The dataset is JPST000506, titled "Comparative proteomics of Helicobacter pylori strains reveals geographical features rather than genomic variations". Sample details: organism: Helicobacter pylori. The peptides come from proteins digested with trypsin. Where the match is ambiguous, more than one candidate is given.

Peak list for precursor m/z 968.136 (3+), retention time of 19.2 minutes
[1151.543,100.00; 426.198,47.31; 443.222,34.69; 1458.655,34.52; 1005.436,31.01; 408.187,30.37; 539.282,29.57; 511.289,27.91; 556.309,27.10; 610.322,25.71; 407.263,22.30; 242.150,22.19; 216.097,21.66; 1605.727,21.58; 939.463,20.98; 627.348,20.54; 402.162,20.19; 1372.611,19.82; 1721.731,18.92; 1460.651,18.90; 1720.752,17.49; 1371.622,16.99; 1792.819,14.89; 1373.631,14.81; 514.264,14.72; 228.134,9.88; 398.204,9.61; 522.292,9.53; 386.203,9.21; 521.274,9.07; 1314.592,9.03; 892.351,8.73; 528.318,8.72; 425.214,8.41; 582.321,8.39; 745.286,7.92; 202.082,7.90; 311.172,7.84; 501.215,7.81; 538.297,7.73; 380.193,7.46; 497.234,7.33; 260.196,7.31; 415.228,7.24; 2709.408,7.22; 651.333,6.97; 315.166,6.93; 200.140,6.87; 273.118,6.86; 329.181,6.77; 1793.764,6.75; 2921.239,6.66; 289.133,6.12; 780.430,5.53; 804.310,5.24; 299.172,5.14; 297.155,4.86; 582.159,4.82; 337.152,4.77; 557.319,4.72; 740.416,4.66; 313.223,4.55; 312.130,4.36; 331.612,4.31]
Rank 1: IGASNIALGVSQADFSGYPDC[Carbamidomethyl]KEDFIK (prob. 60%) / LGASNIALGVSQADFSGYPDC[Carbamidomethyl]KEDFIK (prob. 40%)
These differ only by I and L, which have the same mass.
Measured neutral mass: 2901.386 Da
Fragment assignments (first sequence): 200.140 = NI-CO internal, 202.082 = SN internal, 216.097 = SQ internal, 228.134 = NI internal, 242.150 = b3, 260.196 = y2, 273.118 = ASN internal, 289.133 = C[Carbamidomethyl]K internal, 297.155 = SNI-H2O internal, 299.172 = NIA internal, 311.172 = b4-H2O, 315.166 = SNI internal, 329.181 = b4, 386.203 = ASNI internal, 402.162 = SQAD internal, 407.263 = y3, 415.228 = a5, 425.214 = b5-H2O, 426.198 = b5-NH3, 443.222 = b5, 501.215 = PDC[Carbamidomethyl]K internal, 522.292 = y4, 538.297 = b6-H2O, 539.282 = b6-NH3, 556.309 = b6, 610.322 = b7-NH3, 627.348 = b7, 651.333 = y5, 745.286 = PDC[Carbamidomethyl]KED internal, 780.430 = b9-NH3, 939.463 = y7, 1151.543 = y9, 1314.592 = y10, 1371.622 = y11, 1458.655 = y12, 1605.727 = y13, 1720.752 = y14